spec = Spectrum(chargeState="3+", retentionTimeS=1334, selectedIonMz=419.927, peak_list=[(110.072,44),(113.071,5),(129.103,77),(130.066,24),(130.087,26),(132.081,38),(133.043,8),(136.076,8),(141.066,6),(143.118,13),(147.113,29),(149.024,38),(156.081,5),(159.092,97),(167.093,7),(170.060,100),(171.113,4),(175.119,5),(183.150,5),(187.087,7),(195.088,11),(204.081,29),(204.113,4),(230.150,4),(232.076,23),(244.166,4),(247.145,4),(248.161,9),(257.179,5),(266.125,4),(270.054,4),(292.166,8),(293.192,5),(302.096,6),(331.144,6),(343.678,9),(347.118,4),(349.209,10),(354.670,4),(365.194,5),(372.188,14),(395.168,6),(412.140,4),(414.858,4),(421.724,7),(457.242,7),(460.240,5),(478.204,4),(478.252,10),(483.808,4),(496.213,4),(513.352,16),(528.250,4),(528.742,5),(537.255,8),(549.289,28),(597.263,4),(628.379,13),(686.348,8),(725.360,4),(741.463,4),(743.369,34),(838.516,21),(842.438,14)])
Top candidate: KYKPLDLRPK (90%)
PTMs: none | Chemical formula: C59H100N16O14 | Backbone bonds with an ion: 7 of 9 | Protein match: Large ribosomal subunit protein uL29 (rpl35, A0A8C4NUQ8) | Taxon: Dicentrarchus labrax | Observed mass: 1256.759 Da | Order not shown by the fragments: K1-Y2, L7-R8
Marked peaks: 129.103 [y1-18] | 147.113 [y1] | 130.087 [y1-17] | 838.516 [y7] | 513.352 [y4] | 628.379 [y5] | 136.076 [Imm-Y] | 292.166 [b2] | 257.179 [y4(2+)] | 741.463 [y6] | 483.808 [y8(2+)] | 244.166 [y2]
Probable second peptide in the scan: WC[Carbamidomethyl]AVGHAETTK/3 at m/z 420.53, with 248.161 [y2] | 347.118 [b2] | 349.209 [y3] | 478.252 [y4] | 549.289 [y5] | 686.348 [y6] | 743.369 [y7] | 842.438 [y8]

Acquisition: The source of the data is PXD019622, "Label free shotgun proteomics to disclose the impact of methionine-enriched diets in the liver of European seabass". This one is from Dicentrarchus labrax. Proteolytic enzyme: trypsin. Recorded on Q Exactive.